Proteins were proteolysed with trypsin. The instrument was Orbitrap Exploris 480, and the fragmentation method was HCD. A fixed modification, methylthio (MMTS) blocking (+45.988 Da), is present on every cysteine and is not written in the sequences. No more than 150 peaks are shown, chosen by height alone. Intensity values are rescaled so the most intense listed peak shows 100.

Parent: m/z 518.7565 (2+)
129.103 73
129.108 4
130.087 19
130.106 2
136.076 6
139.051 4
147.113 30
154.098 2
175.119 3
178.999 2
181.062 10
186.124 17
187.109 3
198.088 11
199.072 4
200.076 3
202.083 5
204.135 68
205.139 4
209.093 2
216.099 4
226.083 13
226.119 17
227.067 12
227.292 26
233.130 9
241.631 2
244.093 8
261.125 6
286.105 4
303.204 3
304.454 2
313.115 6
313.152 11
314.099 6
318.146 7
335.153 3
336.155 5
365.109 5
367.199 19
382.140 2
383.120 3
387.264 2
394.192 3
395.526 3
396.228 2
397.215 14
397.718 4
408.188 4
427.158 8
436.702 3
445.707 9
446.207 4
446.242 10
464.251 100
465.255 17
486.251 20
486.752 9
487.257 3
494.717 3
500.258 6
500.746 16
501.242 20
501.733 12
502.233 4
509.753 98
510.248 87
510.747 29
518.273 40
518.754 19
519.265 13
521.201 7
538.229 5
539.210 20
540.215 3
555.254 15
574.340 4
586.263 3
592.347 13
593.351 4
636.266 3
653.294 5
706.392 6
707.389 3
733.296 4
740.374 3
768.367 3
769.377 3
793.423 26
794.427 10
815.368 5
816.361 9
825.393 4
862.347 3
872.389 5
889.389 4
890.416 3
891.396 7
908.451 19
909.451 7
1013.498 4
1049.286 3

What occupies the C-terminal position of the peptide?
Lysine (K).

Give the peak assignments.
y1	147.113
y2	204.135
y3	367.199
y4	464.251
y5	592.347
y6	706.392
y7	793.423
y7²⁺	397.215
y8	908.451
b2	244.093
b8²⁺	445.707
y1-H2O	129.103
y1-NH3	130.087
y2-H2O	186.124
y2-NH3	187.109
y4-H2O	446.242
b2-H2O	226.083
b2-NH3	227.067
b3-H2O	313.115
b3-NH3	314.099
b4-H2O	427.158
b5-H2O	555.254
b6-NH3	653.294
b7-H2O	815.368
b7-NH3	816.361
b7-H2O²⁺	408.188
b8-H2O	872.389
b8-H2O²⁺	436.702
a2	216.099
prec-H2O²⁺	509.753
prec-NH3²⁺	510.248
prec²⁺	518.754
internal-SN	202.083
internal-PY-CO	233.130
internal-PY	261.125
internal-PYG	318.146
imm(Y)	136.076
y1-H2O+i	130.106
y2+i	205.139
y7²⁺+i	397.718
b8²⁺+i	446.207
y4+i	465.255
prec-NH3²⁺+i	510.747
y5+i	593.351
y6+i	707.389
y7+i	794.427
y8+i	909.451

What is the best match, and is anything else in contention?
QDSNKPYGK (secure, 99%)

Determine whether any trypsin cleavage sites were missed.
Count: 0.